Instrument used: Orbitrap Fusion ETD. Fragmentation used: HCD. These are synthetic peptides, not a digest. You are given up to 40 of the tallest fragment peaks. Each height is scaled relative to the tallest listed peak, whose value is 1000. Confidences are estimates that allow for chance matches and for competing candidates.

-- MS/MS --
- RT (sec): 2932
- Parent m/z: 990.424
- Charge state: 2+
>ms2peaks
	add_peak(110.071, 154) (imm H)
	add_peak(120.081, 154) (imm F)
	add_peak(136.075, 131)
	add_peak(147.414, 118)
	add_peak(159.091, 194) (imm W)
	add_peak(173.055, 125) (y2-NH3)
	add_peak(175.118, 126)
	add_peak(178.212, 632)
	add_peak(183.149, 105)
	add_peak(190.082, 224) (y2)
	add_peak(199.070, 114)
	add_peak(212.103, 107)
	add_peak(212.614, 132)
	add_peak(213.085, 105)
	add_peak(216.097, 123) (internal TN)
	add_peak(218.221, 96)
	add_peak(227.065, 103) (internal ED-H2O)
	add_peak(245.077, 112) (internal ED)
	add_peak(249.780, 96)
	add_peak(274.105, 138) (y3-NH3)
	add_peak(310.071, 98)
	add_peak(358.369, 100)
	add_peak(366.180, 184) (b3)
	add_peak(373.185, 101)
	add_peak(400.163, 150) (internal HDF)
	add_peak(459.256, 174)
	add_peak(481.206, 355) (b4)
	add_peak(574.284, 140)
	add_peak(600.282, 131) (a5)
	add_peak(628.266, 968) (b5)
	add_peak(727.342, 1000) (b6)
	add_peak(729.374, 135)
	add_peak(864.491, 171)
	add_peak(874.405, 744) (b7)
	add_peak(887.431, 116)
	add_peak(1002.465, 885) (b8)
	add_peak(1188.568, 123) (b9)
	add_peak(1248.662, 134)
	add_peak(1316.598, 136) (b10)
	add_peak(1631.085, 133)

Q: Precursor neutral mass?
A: Applying (m/z − 1.00728) × 2 yields 1978.833 Da.

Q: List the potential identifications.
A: DIHDFVFQWQEDETNG
How sure: confident